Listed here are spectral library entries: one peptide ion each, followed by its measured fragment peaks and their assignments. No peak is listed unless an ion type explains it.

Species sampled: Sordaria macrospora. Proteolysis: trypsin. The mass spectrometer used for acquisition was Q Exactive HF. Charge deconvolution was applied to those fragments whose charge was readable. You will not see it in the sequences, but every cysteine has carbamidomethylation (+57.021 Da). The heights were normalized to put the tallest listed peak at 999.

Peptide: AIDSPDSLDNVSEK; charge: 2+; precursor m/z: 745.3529
129.103 66 y1-H2O
130.086 29 y1-NH3
147.113 68 y1
157.134 765 a2
175.072 32 int(DS-CO)
185.093 35 int(SP)
185.129 323 b2
201.124 13 int(SL)
203.067 125 int(DS)
213.088 62 int(PD)
214.118 34 int(NV)
229.119 45 int(ID)
258.145 32 y2-H2O
276.155 20 y2
282.109 19 int(DSP-H2O)
298.141 14 int(IDS-H2O)
300.119 70 int(DSP)
300.156 211 b3
316.151 38 int(IDS)
359.194 12 a4
363.188 135 y3
369.178 16 b4-H2O
387.187 52 b4
462.257 41 y4
528.231 52 int(PDSLD)
559.279 15 y5-NH3
576.301 182 y5
587.274 11 y11-NH3^2
595.782 62 y11^2
644.286 40 y12-H2O^2
691.327 173 y6
804.413 92 y7
891.441 206 y8
988.465 21 y9-H2O
1006.477 137 y9
1085.507 113 y10-H2O
1103.524 999 y10
1172.533 19 y11-H2O
1190.561 209 y11
1287.566 79 y12-H2O
1305.583 412 y12
ID confidence: 99%

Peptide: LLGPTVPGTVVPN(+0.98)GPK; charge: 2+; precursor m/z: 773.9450
127.087 18 int(GP-CO)
147.113 20 y1
155.082 32 int(GP)
171.113 20 int(LG)
181.097 71 int(PT-H2O)
199.108 44 int(PT)
199.181 59 a2
201.124 101 int(TV)
227.176 23 b2
238.119 173 int(GPT-H2O)
244.166 26 y2
256.129 144 int(GPT)
280.166 47 int(PTV-H2O)
298.177 26 int(PTV)
301.187 102 y3
355.198 116 int(GPTV)
398.203 18 y4-H2O
416.216 41 y4
454.265 92 int(PGTVV)
464.286 36 b5-H2O
513.268 592 y5
553.371 70 a6
563.355 114 b6-H2O
581.364 40 b6
612.337 54 y6
711.404 22 y7
948.515 87 y10-H2O
966.528 999 y10
1065.595 24 y11
1320.710 29 y14
ID confidence: 99%